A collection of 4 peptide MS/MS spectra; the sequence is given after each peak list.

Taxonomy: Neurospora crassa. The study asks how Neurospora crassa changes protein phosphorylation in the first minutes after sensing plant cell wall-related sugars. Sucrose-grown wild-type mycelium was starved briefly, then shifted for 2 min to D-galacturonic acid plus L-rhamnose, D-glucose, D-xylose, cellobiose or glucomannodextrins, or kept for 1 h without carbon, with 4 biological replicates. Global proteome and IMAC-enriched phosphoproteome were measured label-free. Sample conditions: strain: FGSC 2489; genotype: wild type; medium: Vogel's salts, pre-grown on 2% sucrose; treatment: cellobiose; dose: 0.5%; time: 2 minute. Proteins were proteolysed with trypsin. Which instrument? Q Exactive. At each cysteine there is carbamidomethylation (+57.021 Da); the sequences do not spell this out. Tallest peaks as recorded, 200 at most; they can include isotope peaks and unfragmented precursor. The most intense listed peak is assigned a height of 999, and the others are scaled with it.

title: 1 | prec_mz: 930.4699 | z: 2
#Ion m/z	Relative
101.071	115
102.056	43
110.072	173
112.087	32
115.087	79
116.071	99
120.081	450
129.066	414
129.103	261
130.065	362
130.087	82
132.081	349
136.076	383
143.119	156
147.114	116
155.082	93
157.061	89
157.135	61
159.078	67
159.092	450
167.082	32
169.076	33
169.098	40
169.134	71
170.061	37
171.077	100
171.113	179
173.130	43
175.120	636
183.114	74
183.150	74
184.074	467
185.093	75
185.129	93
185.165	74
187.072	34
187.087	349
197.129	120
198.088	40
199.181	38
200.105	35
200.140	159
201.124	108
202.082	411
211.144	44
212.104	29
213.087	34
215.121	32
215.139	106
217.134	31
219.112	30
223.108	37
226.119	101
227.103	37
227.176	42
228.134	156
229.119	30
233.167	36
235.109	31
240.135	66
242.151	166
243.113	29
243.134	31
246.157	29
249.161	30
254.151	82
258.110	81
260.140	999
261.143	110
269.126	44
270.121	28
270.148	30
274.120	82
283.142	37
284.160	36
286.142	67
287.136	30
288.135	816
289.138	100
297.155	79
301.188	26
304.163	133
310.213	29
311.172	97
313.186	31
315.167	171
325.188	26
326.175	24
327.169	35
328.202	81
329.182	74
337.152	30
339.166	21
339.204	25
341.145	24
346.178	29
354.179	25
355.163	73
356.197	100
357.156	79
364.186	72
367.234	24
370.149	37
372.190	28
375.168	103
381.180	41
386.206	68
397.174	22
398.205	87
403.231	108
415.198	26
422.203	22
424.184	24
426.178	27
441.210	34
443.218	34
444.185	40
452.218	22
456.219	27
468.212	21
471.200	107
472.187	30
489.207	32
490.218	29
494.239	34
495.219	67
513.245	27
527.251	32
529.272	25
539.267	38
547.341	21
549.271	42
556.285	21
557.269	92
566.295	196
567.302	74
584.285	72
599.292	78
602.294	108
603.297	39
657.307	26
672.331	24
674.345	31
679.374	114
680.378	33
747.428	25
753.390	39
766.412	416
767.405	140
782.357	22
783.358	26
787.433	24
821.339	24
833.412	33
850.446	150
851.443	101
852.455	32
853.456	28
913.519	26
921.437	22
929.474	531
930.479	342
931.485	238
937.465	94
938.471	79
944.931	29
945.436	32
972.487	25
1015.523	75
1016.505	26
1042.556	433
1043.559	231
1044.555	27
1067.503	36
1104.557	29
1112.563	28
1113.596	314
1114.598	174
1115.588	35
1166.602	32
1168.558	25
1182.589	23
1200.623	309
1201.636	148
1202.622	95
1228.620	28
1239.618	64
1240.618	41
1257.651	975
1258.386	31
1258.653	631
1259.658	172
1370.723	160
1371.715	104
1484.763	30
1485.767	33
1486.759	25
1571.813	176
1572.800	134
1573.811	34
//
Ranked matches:
1) TWSNLGSALYSLYVER at M+1 99%
Share of listed intensity explained: 55%
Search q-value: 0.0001
Identified fragments:
102.056  immonium E
112.087  immonium R-NH3
136.076  immonium Y
143.119  int. LG-CO
157.135  int. AL-CO
159.078  int. SA
159.092  immonium W
171.113  int. LG
173.130  int. SL-CO
175.120  y1+
183.114  int. SL-H2O
184.074  int. SN-H2O
185.129  int. AL
200.140  int. NL-CO
201.124  int. SL
202.082  int. SN
228.134  int. NL
229.119  int. VE
260.140  a2+
261.143  a2+ 13C
270.121  b2-H2O+
274.120  int. WS
287.136  y2-NH3+
288.135  b2+
289.138  b2+ 13C
297.155  int. SNL-H2O
304.163  y2+
315.167  int. SNL
329.182  int. LGSA
346.178  int. LYS-H2O
357.156  b3-H2O+
364.186  int. LYS
372.190  int. SNLG
375.168  b3+
386.206  y3-NH3+
403.231  y3+
471.200  b4-H2O+
472.187  b4-NH3+
489.207  b4+
527.251  int. YSLY
549.271  y4-NH3+
566.295  y4+
567.302  y4+ 13C
584.285  b5-H2O+
602.294  b5+
603.297  b5+ 13C
679.374  y5+
680.378  y5+ 13C
766.412  y6+
1042.556  y8+
1043.559  y8+ 13C
1044.555  y8+ 13C2
1113.596  y9+
1114.598  y9+ 13C
1200.623  y10+
1201.636  y10+ 13C
1257.651  y11+
1258.653  y11+ 13C
1259.658  y11+ 13C2
1370.723  y12+
1371.715  y12+ 13C
1484.763  y13+
1485.767  y13+ 13C
1486.759  y13+ 13C2
1571.813  y14+

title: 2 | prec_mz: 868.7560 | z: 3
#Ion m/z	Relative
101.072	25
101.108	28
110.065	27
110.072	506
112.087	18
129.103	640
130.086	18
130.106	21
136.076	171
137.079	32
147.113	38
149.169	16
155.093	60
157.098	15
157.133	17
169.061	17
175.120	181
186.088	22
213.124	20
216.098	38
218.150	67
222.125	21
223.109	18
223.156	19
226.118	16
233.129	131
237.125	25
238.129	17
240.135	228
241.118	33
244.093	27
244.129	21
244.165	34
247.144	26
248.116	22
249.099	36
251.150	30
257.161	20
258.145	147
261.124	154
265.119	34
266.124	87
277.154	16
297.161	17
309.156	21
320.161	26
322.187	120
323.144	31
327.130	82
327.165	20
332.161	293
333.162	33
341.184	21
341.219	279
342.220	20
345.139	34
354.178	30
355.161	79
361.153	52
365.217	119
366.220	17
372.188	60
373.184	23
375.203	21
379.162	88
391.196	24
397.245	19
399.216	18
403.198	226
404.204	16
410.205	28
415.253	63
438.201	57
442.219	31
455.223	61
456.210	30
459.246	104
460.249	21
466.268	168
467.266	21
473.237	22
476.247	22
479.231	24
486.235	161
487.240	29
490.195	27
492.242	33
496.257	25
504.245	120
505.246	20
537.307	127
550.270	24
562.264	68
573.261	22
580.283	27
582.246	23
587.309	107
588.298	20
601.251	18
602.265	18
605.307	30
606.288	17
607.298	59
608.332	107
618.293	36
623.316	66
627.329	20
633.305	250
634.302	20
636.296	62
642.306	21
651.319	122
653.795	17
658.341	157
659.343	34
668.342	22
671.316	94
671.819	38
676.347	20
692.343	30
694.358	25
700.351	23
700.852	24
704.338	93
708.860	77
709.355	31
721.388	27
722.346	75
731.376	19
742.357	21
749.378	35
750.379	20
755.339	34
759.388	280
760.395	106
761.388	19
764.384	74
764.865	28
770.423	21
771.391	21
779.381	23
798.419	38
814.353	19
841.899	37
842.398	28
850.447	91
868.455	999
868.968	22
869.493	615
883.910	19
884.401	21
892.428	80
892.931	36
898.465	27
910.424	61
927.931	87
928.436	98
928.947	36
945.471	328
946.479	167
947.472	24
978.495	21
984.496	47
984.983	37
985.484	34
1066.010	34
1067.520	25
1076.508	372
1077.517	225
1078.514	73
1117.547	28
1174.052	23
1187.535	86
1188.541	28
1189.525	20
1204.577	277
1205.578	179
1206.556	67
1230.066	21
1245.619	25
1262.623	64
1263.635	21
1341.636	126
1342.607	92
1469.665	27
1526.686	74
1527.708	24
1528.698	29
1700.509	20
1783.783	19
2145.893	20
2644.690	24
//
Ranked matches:
1) KENTYIATGVGQHQMWTAQHFR at M+1 99%
Share of listed intensity explained: 52%
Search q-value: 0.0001
Identified fragments:
101.072  immonium Q
101.108  a1+
110.072  immonium H
112.087  immonium R-NH3
129.103  int. GV-CO
130.106  int. GV-CO 13C
136.076  immonium Y
137.079  immonium Y 13C
157.098  int. GV
175.120  y1+
186.088  int. GQ
216.098  int. NT
237.125  b4++
238.129  int. QH-CO
240.135  b2-H2O+
241.118  b2-NH3+
244.093  int. EN
258.145  b2+
265.119  int. TY
266.124  int. QH
277.154  int. YI
322.187  y2+
323.144  int. GQH
327.130  int. ENT-H2O
345.139  int. ENT
354.178  b3-H2O+
355.161  b3-NH3+
361.153  int. NTY-H2O
372.188  b3+
379.162  int. NTY
442.219  y3-NH3+
455.223  b4-H2O+
456.210  b4-NH3+
459.246  y3+
460.249  y3+ 13C
473.237  b4+
492.242  int. NTYI
587.309  y4+
618.293  b5-H2O+
623.316  b12-NH3++
636.296  b5+
658.341  y5+
659.343  y5+ 13C
671.316  y10++
671.819  y10++ 13C
700.351  b13++
700.852  b13++ 13C
721.388  a6+
731.376  b6-H2O+
742.357  y6-NH3+
749.378  b6+
750.379  b6+ 13C
755.339  y12-NH3++
759.388  y6+
760.395  y6+ 13C
764.384  b14++
841.899  y14++
842.398  y14++ 13C
883.910  y15-NH3++
892.428  y15++
892.931  y15++ 13C
927.931  y16++
928.436  y16++ 13C
945.471  y7+
946.479  y7+ 13C
978.495  b9+
984.496  y17++
1066.010  y18++
1076.508  y8+
1077.517  y8+ 13C
1078.514  y8+ 13C2
1117.547  b11-NH3+
1187.535  y9-NH3+
1188.541  y9-NH3+ 13C
1204.577  y9+
1205.578  y9+ 13C
1206.556  b21-NH3++
1245.619  b12-NH3+
1262.623  b12+
1263.635  b12+ 13C
1341.636  y10+
1469.665  y11+
1526.686  y12+

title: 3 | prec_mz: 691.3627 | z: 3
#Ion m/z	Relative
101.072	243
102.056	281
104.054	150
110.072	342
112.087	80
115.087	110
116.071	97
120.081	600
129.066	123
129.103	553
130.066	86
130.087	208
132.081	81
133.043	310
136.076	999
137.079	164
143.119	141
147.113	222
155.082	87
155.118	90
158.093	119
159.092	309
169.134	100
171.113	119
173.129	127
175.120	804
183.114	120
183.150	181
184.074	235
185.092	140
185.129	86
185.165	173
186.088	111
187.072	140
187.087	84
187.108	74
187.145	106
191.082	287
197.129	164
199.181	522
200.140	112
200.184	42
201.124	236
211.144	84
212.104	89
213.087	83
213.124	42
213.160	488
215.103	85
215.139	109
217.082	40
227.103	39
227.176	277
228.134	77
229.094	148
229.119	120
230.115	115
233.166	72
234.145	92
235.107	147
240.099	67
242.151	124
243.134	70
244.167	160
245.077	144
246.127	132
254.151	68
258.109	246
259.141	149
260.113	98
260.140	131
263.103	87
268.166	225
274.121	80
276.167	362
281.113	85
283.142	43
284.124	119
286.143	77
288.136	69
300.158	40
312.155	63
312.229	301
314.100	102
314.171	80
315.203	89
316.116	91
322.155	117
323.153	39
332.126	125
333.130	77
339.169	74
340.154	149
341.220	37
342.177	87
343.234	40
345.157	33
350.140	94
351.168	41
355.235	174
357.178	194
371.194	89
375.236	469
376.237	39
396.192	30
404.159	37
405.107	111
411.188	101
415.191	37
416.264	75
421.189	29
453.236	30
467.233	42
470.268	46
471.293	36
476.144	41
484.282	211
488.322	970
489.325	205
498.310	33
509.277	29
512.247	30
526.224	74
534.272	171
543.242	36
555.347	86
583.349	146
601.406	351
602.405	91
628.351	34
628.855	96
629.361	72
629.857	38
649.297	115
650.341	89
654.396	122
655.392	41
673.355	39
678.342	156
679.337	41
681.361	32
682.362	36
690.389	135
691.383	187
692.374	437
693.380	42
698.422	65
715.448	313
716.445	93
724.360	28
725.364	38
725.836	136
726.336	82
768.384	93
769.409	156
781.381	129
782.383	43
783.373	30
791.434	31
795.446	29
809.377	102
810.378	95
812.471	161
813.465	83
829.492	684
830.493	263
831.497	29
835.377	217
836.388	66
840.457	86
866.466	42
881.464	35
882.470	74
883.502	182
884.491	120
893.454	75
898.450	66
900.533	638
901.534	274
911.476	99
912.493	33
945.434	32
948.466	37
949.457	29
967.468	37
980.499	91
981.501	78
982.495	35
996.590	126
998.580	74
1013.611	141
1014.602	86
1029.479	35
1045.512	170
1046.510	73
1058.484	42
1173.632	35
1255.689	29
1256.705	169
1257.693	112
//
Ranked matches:
1) LLQEVADECLANNILVTR at M+1 99%
Share of listed intensity explained: 36%
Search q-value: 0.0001
Identified fragments:
101.072  immonium Q
102.056  immonium E
112.087  immonium R-NH3
133.043  immonium C(cam)
158.093  y1-NH3+
175.120  y1+
199.181  a2+
200.184  a2+ 13C
227.176  b2+
259.141  y2-NH3+
276.167  y2+
286.143  int. VAD
300.158  int. EVA
316.116  int. ADE
339.169  int. QEV-H2O
341.220  int. NIL
342.177  int. NNI
355.235  b3+
357.178  int. QEV
371.194  int. LQE
375.236  y3+
376.237  y3+ 13C
405.107  int. DEC
471.293  y4-NH3+
476.144  int. ADEC
484.282  b4+
488.322  y4+
489.325  y4+ 13C
498.310  y9-H2O++
583.349  b5+
601.406  y5+
602.405  y5+ 13C
698.422  y6-NH3+
715.448  y6+
716.445  y6+ 13C
769.409  b7+
812.471  y7-NH3+
829.492  y7+
830.493  y7+ 13C
831.497  y7+ 13C2
883.502  y8-NH3+
898.450  b8+
900.533  y8+
901.534  y8+ 13C
996.590  y9-NH3+
1013.611  y9+
1058.484  b9+
1173.632  y10+

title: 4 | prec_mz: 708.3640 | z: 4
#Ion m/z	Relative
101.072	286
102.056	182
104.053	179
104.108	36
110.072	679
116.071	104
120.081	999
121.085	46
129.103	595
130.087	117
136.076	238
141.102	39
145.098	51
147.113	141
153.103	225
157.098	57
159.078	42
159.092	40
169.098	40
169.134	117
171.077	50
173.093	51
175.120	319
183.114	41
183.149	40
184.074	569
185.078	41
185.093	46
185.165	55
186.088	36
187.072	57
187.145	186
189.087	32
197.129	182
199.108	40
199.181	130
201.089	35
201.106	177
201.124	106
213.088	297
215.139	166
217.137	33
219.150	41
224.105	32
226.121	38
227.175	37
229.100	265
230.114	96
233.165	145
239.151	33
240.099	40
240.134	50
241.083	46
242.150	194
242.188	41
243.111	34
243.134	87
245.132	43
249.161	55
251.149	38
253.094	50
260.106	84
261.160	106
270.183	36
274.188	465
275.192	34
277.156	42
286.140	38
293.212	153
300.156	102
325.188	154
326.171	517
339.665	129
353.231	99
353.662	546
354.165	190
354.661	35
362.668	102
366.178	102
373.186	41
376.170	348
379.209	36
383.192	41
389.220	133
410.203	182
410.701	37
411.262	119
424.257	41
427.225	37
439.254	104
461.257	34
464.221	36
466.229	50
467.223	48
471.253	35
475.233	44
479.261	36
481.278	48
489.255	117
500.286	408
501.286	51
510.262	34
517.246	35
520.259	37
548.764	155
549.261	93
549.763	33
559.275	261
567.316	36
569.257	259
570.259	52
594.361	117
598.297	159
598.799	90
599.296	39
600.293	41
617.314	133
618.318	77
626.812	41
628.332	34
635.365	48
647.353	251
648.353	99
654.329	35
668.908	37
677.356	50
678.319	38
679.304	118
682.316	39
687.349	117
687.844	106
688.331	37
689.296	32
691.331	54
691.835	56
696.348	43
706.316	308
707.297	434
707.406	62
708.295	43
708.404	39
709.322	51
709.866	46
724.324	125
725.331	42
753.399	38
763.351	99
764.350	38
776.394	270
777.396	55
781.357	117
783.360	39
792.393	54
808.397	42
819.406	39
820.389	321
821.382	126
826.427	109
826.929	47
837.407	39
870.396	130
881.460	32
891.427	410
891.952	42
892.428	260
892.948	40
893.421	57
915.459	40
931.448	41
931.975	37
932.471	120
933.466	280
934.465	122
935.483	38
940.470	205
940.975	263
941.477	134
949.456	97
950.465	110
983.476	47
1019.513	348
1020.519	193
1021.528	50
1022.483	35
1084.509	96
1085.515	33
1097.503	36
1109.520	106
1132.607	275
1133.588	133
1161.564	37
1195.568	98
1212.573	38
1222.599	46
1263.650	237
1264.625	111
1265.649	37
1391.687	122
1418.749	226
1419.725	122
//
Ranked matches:
1) QETIDHLLPMFLQMLKDEFPEVR at M+1 98%
Share of listed intensity explained: 58%
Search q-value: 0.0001
Identified fragments:
101.072  a1+
102.056  immonium E
104.053  immonium M
110.072  immonium H
120.081  immonium F
121.085  immonium F 13C
175.120  y1+
187.145  int. TI-CO
197.129  int. TI-H2O
199.181  int. LL-CO
201.106  int. PM-CO
215.139  int. TI
217.137  int. ML-CO
227.175  int. LL
229.100  int. PM
230.114  a2+
233.165  int. FL-CO
240.099  b2-H2O+
241.083  b2-NH3+
242.150  int. LQ
242.188  int. LK
245.132  int. ML
251.149  int. HL
253.094  int. DH
260.106  int. QM
261.160  int. FL
274.188  y2+
275.192  y2+ 13C
326.171  int. PEV
353.662  b6-H2O++
354.165  b6-H2O++ 13C
362.668  b6++
366.178  int. IDH
376.170  int. PMF
389.220  int. FLQ
410.203  b7-H2O++
410.701  b7-H2O++ 13C
467.223  int. TIDH
479.261  int. IDHL
489.255  int. LPMF
500.286  y4+
501.286  int. QMLK
510.262  y8++
520.259  int. MFLQ
569.257  b5-H2O+
570.259  b5-H2O+ 13C
617.314  int. PMFLQ
618.318  int. PMFLQ 13C
647.353  y5+
648.353  y5+ 13C
654.329  b11-H2O++
687.349  y11-H2O++
696.348  y11++
706.316  b6-H2O+
724.324  b6+
725.331  b6+ 13C
776.394  y6+
777.396  y6+ 13C
819.406  b7-H2O+
820.389  b7-NH3+
826.427  y13++
826.929  y13++ 13C
837.407  b7+
891.427  y7+
891.952  y14++
892.428  y7+ 13C
931.975  y15-NH3++
932.471  b8-H2O+
933.466  b8-NH3+
934.465  b8-NH3+ 13C
940.470  y15++
940.975  y15++ 13C
941.477  y15++ 13C2
1019.513  y8+
1020.519  y8+ 13C
1021.528  y8+ 13C2
1132.607  y9+
1161.564  b10-NH3+
1263.650  y10+
1391.687  y11+